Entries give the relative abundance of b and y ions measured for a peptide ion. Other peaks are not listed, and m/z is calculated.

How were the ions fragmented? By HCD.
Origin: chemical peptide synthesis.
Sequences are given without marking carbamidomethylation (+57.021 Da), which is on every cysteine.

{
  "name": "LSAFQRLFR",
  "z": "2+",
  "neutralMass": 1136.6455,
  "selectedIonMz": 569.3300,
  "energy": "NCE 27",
  "peak_mz": [175.119, 201.123, 272.160, 322.187, 419.229, 433.753, 435.271, 469.272, 512.788, 591.373, 703.389, 816.473, 963.541],
  "int": [100, 26, 10, 16, 4, 12, 17, 17, 20, 6, 19, 14, 84],
  "ann": ["y1", "b2", "b3", "y2", "b4", "y6++", "y3", "y7++", "y8++", "y4", "b6", "b7", "b8"]
}

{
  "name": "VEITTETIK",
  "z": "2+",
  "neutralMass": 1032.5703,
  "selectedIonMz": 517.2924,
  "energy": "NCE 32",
  "peak_mz": [147.113, 229.118, 260.197, 342.202, 346.695, 361.245, 403.237, 443.250, 490.287, 591.335, 692.383, 805.467, 934.509],
  "int": [6, 92, 4, 3, 3, 10, 2, 1, 7, 20, 62, 100, 27],
  "ann": ["y1", "b2", "y2", "b3", "y6++", "y3", "y7++", "b4", "y4", "y5", "y6", "y7", "y8"]
}

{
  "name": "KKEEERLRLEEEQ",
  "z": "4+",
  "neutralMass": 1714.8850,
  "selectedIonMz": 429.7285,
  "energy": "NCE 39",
  "peak_mz": [129.102, 147.076, 257.197, 258.145, 357.209, 386.240, 394.903, 437.917, 480.932, 515.282, 523.946, 535.309, 536.791, 601.312, 644.325, 656.373, 665.833, 720.894, 785.415],
  "int": [100, 16, 4, 3, 3, 3, 3, 13, 9, 9, 5, 3, 5, 3, 8, 7, 9, 11, 3],
  "ann": ["b2++", "y1", "b2", "b4++", "b8+++", "b3", "b9+++", "b10+++", "b11+++", "b4", "b12+++", "b8++", "y8++", "y9++", "b5", "b10++", "y10++", "b11++", "b12++"]
}

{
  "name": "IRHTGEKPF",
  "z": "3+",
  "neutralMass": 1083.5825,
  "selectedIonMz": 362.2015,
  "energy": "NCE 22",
  "peak_mz": [166.086, 204.129, 254.653, 263.139, 270.192, 339.676, 407.251, 411.733, 460.259, 486.257, 520.277, 577.298, 678.346, 694.363],
  "int": [9, 48, 23, 42, 21, 60, 100, 48, 17, 30, 23, 67, 21, 19],
  "ann": ["y1", "b3++", "b4++", "y2", "b2", "y6++", "b3", "b7++", "b8++", "y8++", "y4", "y5", "y6", "b6"]
}

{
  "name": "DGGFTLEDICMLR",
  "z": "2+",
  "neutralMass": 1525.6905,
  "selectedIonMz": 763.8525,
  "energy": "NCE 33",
  "peak_mz": [173.056, 175.119, 230.077, 288.203, 377.146, 419.243, 478.193, 579.274, 591.277, 692.358, 720.320, 807.385, 936.428, 1049.512, 1150.559, 1297.628],
  "int": [13, 24, 55, 7, 41, 9, 14, 32, 4, 40, 2, 53, 100, 69, 96, 3],
  "ann": ["b2", "y1", "b3", "y2", "b4", "y3", "b5", "y4", "b6", "y5", "b7", "y6", "y7", "y8", "y9", "y10"]
}

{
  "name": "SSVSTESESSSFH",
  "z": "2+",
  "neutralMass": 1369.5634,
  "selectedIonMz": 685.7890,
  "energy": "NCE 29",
  "peak_mz": [156.077, 175.071, 274.140, 303.145, 361.172, 390.177, 462.219, 477.209, 505.707, 549.223, 564.241, 591.262, 598.757, 642.273, 693.284, 780.316, 909.358, 1010.406, 1097.438, 1196.507],
  "int": [42, 33, 24, 20, 20, 20, 2, 19, 5, 3, 34, 2, 4, 3, 19, 68, 43, 48, 100, 8],
  "ann": ["y1", "b2", "b3", "y2", "b4", "y3", "b5", "y4", "y9++", "y10++", "y5", "b6", "y11++", "y12++", "y6", "y7", "y8", "y9", "y10", "y11"]
}

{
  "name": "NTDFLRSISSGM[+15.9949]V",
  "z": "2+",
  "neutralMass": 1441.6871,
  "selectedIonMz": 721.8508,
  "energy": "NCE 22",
  "peak_mz": [118.086, 216.098, 265.122, 322.143, 331.125, 409.175, 478.193, 496.207, 556.792, 589.794, 591.277, 609.291, 663.311, 664.829, 696.323, 747.378, 834.410, 852.424, 947.495, 965.508, 1034.526, 1112.577, 1121.559, 1178.580, 1227.604, 1325.615],
  "int": [2, 42, 33, 43, 14, 39, 18, 81, 3, 27, 16, 8, 93, 9, 16, 24, 9, 25, 100, 17, 53, 16, 33, 31, 26, 4],
  "ann": ["y1", "b2", "y2", "y3", "b3", "y4", "b4", "y5", "y10++", "b11++", "b5", "y6", "b12++", "y12++", "y7", "b6", "b7", "y8", "b8", "y9", "b9", "y10", "b10", "b11", "y11", "b12"]
}

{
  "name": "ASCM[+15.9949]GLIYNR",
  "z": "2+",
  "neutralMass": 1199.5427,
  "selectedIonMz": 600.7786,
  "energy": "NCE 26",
  "peak_mz": [159.076, 175.119, 289.162, 319.107, 441.729, 452.225, 466.142, 521.744, 523.164, 565.309, 636.248, 678.393, 735.415, 749.332, 882.450, 912.395, 1042.481],
  "int": [6, 21, 23, 12, 5, 91, 9, 100, 6, 63, 17, 15, 87, 11, 49, 6, 15],
  "ann": ["b2", "y1", "y2", "b3", "y7++", "y3", "b4", "y8++", "b5", "y4", "b6", "y5", "y6", "b7", "y7", "b8", "y8"]
}

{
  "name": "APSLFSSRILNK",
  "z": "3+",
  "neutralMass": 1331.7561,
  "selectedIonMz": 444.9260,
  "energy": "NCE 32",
  "peak_mz": [147.113, 169.097, 244.166, 256.129, 261.156, 365.732, 369.213, 374.240, 409.248, 482.782, 487.324, 539.324, 582.840, 631.367, 643.425, 730.457, 817.489, 964.557, 1077.641, 1164.674],
  "int": [30, 31, 3, 8, 36, 2, 1, 8, 17, 78, 4, 44, 100, 13, 3, 13, 56, 56, 5, 5],
  "ann": ["y1", "b2", "y4++", "b3", "y2", "y6++", "b4", "y3", "y7++", "y8++", "y4", "y9++", "y10++", "y11++", "y5", "y6", "y7", "y8", "y9", "y10"]
}

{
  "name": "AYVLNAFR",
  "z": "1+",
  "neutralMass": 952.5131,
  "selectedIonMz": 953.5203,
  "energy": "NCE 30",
  "peak_mz": [175.119, 235.108, 322.187, 334.176, 393.224, 447.260, 507.267, 561.303, 620.352, 632.340, 719.420, 779.409],
  "int": [83, 61, 14, 100, 18, 20, 11, 17, 10, 39, 5, 4],
  "ann": ["y1", "b2", "y2", "b3", "y3", "b4", "y4", "b5", "y5", "b6", "y6", "b7"]
}

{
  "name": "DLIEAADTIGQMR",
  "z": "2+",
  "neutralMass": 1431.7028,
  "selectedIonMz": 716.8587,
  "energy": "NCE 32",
  "peak_mz": [175.119, 229.118, 306.159, 342.202, 434.218, 471.245, 491.239, 604.324, 705.371, 820.398, 891.435, 962.472, 1091.515, 1204.599],
  "int": [31, 91, 13, 19, 9, 10, 45, 16, 49, 62, 86, 100, 92, 20],
  "ann": ["y1", "b2", "y2", "b3", "y3", "b4", "y4", "y5", "y6", "y7", "y8", "y9", "y10", "y11"]
}

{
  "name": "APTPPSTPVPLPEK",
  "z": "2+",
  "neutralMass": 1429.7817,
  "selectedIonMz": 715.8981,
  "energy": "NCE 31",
  "peak_mz": [147.113, 169.097, 270.145, 373.208, 532.803, 581.329, 583.345, 631.853, 652.330, 680.380, 779.466, 848.451, 880.514, 967.546, 1058.588, 1064.599, 1161.651, 1262.699],
  "int": [7, 10, 8, 23, 6, 100, 12, 3, 1, 3, 7, 4, 1, 5, 5, 22, 19, 7],
  "ann": ["y1", "b2", "b3", "y3", "y10++", "y11++", "y5", "y12++", "b7", "y13++", "y7", "b9", "y8", "y9", "b11", "y10", "y11", "y12"]
}

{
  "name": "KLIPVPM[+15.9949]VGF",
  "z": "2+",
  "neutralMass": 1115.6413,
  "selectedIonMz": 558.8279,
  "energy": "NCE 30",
  "peak_mz": [166.086, 223.108, 242.186, 322.176, 324.726, 355.270, 398.243, 447.778, 452.323, 469.212, 476.288, 551.392, 566.264, 648.444, 665.333, 762.385, 795.480, 875.470, 894.548, 951.570],
  "int": [26, 27, 5, 7, 10, 70, 13, 2, 3, 3, 3, 75, 100, 1, 3, 34, 27, 3, 15, 11],
  "ann": ["y1", "y2", "b2", "y3", "b6++", "b3", "b7++", "b8++", "b4", "y4", "b9++", "b5", "y5", "b6", "y6", "y7", "b7", "y8", "b8", "b9"]
}